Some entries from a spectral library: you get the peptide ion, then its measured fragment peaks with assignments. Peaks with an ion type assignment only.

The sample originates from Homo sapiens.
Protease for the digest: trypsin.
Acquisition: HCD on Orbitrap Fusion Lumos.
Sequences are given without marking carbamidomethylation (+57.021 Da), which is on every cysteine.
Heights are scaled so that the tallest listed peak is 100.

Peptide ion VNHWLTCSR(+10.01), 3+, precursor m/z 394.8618
110.071 56 H immonium
159.092 55 W immonium
185.127 100 y1
272.163 26 y2
351.179 35 b3
432.190 69 y3
533.243 81 y4
646.325 40 y5
832.403 61 y6
How sure: 0.99

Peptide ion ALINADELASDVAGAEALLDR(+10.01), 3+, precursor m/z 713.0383
157.134 19 a2
185.127 29 b2
300.154 10 y2
413.237 13 y3
526.326 19 y4
597.361 33 y5
726.402 31 y6
797.434 16 y7
840.448 13 b8
854.463 100 y8
911.488 12 b9
925.502 81 y9
1113.559 17 b11
How sure: 0.99

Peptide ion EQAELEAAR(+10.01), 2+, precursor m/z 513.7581
173.091 7 int. AE-CO
185.127 25 y1
201.086 23 int. AE
240.097 55 b2-H2O
241.081 7 b2-NH3
256.164 9 y2
258.108 14 b2
311.135 29 b3-H2O
327.202 31 y3
440.179 9 b4-H2O
440.232 9 y8-H2O++
456.245 52 y4
569.329 67 y5
680.361 13 y6-H2O
698.373 53 y6
751.396 6 y7-H2O
769.410 100 y7
How sure: 0.99

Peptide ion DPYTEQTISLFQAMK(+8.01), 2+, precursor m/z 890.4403
120.081 23 F immonium
136.075 100 Y immonium
137.116 10 y1-H2O
155.127 12 y1
185.092 43 a2
197.129 11 int. TI-H2O
213.087 49 b2
215.138 9 int. TI
230.113 12 int. QT
233.128 8 int. PY-CO
261.123 16 int. PY
276.134 13 int. FQ
286.169 16 y2
344.160 13 int. PYT-H2O
357.205 18 y3
358.139 13 b3-H2O
362.171 11 int. PYT
376.151 44 b3
459.190 28 b4-H2O
468.242 11 y4-NH3
477.200 27 b4
485.265 26 y4
588.233 21 b5-H2O
606.243 17 b5
632.336 45 y5
734.300 8 b6
745.415 21 y6
817.341 15 b7-H2O
832.449 88 y7
835.352 15 b7
881.439 11 p-H2O++
945.534 47 y8
948.426 9 b8
1046.581 80 y9
1157.611 25 y10-NH3
1174.640 54 y10
1286.660 10 y11-NH3
1303.684 72 y11
1386.727 9 y12-H2O
1387.693 13 y12-NH3
1404.729 77 y12
1567.795 28 y13
How sure: 0.99

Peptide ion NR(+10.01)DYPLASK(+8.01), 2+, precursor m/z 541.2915
136.075 40 Y immonium
137.116 55 y1-H2O
155.127 55 y1
224.148 15 y2-H2O
242.158 82 y2
313.196 38 y3
328.655 37 b5++
396.187 20 b3
426.272 15 y4
532.287 63 p-H2O++
559.253 68 b4
686.401 12 y6
741.397 40 a6
769.392 71 b6
812.435 54 a7
840.428 100 b7
899.461 21 a8
927.460 40 b8
How sure: 0.99

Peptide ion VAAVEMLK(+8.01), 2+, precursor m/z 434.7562
115.086 3 int. AA-CO
137.116 13 y1-H2O
143.081 3 int. AA
143.118 83 a2
155.127 20 y1
171.112 68 b2
201.123 9 int. VE-CO
217.136 3 int. ML-CO
229.118 11 int. VE
233.095 2 int. EM-CO
242.150 15 b3
245.131 2 int. ML
250.200 4 y2-H2O
261.090 7 int. EM
268.211 26 y2
300.155 36 int. AVE
360.159 10 int. VEM
371.193 14 int. AAVE
374.176 4 int. EML
399.253 28 y3
431.197 20 int. AVEM
510.286 9 y4-H2O
528.295 32 y4
627.364 29 y5
698.401 100 y6
769.438 87 y7
How sure: 0.99